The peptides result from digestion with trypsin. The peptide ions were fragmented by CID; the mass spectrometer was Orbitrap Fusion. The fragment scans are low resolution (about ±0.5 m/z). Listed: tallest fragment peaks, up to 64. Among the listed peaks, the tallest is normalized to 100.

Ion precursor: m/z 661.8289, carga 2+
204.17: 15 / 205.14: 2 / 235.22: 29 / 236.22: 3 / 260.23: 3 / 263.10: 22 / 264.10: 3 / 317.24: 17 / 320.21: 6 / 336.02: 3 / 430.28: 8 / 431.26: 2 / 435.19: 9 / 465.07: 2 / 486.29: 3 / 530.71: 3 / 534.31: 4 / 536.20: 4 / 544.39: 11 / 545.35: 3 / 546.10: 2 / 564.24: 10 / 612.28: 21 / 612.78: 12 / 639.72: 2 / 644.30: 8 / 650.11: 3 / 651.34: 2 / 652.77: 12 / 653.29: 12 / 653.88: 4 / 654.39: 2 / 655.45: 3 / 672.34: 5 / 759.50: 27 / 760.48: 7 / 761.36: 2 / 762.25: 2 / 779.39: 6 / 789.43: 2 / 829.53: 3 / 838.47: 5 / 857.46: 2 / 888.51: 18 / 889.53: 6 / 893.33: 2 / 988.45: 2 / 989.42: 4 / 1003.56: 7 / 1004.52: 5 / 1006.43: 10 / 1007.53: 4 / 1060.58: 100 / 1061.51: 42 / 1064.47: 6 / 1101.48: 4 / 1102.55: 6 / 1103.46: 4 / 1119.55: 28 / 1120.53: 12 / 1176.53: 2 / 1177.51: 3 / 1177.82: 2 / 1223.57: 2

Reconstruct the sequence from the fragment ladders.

The precursor is at m/z 661.8289, its charge is 2+, and its neutral mass is 1321.643 Da.

y series (read from the C-terminus; start 19.018, water plus a proton):
y2 204.17: +185.15 = a gap (could be A + N, or G + K/Q, in either order)
y3 317.24: +113.07 = L/I
y4 430.28: +113.04 = L/I
y5 544.39: +114.11 = N
y6 672.34: +127.95 = K/Q
y7 759.50: +87.16 = S
y8 888.51: +129.01 = E
y9 1003.56: +115.05 = D
y10 1060.58: +57.02 = G
y11 1223.57: +162.99 = Y
Remainder from the last y ion to MH+: 99.08 = V

b ladder as read from the N-terminus, with a proton (1.007) as the base:
b2 263.10: +262.09 = a gap (could be D + F, or D + M(+15.99), or M + M, or V + Y, in either order)
b3 320.21: +57.11 = G
b4 435.19: +114.98 = D
b5 564.24: +129.05 = E
b7 779.39: +215.15 = a gap (could be K/Q + S, or N + T, in either order)
b8 893.33: +113.94 = N
b9 1006.43: +113.10 = L/I
b10 1119.55: +113.12 = L/I
b11 1176.53: +56.98 = G
How far from the last b ion to MH+ minus water? 128.11 = K/Q

Calculated mass 1321.651 Da; matched peptide VYGDESQNLLGK. Caveat: nothing in these steps tells L from I or K from Q.

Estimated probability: 99%
Annotated peaks:
| m/z | ion |
|---|---|
| 1060.58 | y_10 |
| 1061.51 | y_10 isotope |
| 235.22 | a_2 |
| 1119.55 | b_10 |
| 759.50 | y_7 |
| 263.10 | b_2 |
| 612.28 | y_11 2+ |
| 888.51 | y_8 |
| 317.24 | y_3 |
| 204.17 | y_2 |
| 1120.53 | b_10 isotope |
| 652.77 | p-H2O 2+ |
| 544.39 | y_5 |
| 564.24 | b_5 |
| 1006.43 | b_9 |
| 435.19 | b_4 |
| 430.28 | y_4 |
| 1003.56 | y_9 |
| 760.48 | y_7 isotope |
| 889.53 | y_8 isotope |
| 320.21 | b_3 |
| 1102.55 | b_10-NH3 |
| 779.39 | b_7 |
| 672.34 | y_6 |
| 1004.52 | y_9 isotope |
| 1103.46 | b_10-NH3 isotope |
| 989.42 | b_9-NH3 |
| 536.20 | a_5 |
| 1101.48 | b_10-H2O |
| 1007.53 | b_9 isotope |
| 655.45 | y_6-NH3 |
| 545.35 | y_5 isotope |
| 1176.53 | b_11 |
| 431.26 | y_4 isotope |
| 1223.57 | y_11 |
| 893.33 | b_8 |
| 988.45 | b_9-H2O |